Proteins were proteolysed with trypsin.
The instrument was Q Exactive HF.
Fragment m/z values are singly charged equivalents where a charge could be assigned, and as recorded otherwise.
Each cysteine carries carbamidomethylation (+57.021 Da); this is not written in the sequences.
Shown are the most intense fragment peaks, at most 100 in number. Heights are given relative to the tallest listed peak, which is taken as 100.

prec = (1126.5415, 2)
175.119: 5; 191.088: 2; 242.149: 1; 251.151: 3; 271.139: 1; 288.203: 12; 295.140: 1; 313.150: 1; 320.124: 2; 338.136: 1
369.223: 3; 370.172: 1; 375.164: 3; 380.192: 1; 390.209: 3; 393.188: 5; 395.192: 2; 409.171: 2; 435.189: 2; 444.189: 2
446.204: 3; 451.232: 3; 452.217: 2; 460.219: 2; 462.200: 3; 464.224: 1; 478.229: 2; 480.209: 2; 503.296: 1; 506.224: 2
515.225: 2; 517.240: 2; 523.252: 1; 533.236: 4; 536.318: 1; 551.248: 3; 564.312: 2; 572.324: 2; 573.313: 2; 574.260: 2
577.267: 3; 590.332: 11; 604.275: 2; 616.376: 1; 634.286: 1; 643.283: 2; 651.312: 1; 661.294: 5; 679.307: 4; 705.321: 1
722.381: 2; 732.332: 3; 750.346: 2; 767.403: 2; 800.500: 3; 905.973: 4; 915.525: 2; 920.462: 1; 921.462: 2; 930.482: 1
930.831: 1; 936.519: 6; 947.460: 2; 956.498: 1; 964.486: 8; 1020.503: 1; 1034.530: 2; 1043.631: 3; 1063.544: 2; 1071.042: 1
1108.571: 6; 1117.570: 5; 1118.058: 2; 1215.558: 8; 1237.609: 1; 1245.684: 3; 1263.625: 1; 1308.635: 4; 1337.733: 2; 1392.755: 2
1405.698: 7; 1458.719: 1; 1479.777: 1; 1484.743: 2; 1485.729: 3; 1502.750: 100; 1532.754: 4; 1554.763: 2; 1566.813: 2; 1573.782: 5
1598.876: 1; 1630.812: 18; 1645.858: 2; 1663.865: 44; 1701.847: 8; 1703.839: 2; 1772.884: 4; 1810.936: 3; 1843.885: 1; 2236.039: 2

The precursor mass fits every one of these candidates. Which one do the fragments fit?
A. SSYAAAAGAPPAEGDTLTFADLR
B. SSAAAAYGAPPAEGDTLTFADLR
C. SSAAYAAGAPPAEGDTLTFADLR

Best fit: A
Matched b and y ions: 19 for A, 13 for B and 17 for C.

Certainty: 0.99
Peak annotations: 175.119 (y1); 271.139 (internal AAAG); 288.203 (y2); 320.124 (b3-H2O); 338.136 (b3); 395.192 (internal PPAE); 409.171 (b4); 435.189 (internal TFAD); 452.217 (a5); 462.200 (b5-H2O); 480.209 (b5); 523.252 (a6); 533.236 (b6-H2O); 551.248 (b6); 604.275 (b7-H2O); 651.312 (a8); 661.294 (b8-H2O); 679.307 (b8); 722.381 (y6); 732.332 (b9-H2O); 750.346 (b9); 936.519 (y8); 1108.571 (y10); 1237.609 (y11); 1308.635 (y12); 1405.698 (y13); 1484.743 (y14-H2O); 1485.729 (y14-NH3); 1502.750 (y14); 1573.782 (y15); 1630.812 (y16); 1701.847 (y17); 1772.884 (y18)